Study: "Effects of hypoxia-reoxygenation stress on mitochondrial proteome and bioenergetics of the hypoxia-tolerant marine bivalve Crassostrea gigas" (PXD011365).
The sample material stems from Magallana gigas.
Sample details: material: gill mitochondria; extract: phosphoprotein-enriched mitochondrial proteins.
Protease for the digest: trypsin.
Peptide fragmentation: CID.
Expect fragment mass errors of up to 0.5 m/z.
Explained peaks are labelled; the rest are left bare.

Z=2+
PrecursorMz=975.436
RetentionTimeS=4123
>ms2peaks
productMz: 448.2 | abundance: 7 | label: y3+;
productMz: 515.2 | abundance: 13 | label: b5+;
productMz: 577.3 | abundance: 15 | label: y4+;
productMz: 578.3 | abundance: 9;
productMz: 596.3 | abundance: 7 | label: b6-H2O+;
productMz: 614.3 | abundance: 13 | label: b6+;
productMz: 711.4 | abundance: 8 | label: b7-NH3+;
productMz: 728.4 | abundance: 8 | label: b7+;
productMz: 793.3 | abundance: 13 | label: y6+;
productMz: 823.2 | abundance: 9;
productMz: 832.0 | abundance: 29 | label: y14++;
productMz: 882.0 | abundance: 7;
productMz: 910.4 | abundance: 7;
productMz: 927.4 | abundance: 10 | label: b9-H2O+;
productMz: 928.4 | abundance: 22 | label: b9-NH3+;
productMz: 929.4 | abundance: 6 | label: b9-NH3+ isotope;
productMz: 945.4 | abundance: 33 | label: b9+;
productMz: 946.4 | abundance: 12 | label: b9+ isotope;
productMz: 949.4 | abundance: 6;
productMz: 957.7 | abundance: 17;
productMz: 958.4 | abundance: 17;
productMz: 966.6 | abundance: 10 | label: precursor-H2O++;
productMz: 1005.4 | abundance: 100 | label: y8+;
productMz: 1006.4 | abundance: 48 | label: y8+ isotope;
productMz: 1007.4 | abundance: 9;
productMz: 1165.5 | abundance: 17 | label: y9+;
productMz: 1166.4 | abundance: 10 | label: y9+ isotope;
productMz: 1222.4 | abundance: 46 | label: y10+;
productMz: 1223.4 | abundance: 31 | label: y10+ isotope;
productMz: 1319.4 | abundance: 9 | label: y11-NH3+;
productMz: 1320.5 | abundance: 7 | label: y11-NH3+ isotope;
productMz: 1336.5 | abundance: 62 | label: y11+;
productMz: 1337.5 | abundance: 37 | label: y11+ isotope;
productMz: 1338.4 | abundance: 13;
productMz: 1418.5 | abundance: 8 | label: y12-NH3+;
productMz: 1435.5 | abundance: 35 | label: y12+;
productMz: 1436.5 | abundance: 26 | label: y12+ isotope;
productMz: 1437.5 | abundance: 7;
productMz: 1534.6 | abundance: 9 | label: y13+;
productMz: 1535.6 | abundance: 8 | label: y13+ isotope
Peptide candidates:
1) STVQVVNGC[Carbamidomethyl]PDSEESWR (high, 99%)
Modifications: carbamidomethylation on C9
Monoisotopic mass: 1948.8585 Da
Share of listed intensity explained: 87%
From protein: Chitin-binding type-2 domain-containing protein (A0A8W8JJG4)
Residues: 21-37
Neutral mass: 1948.857 Da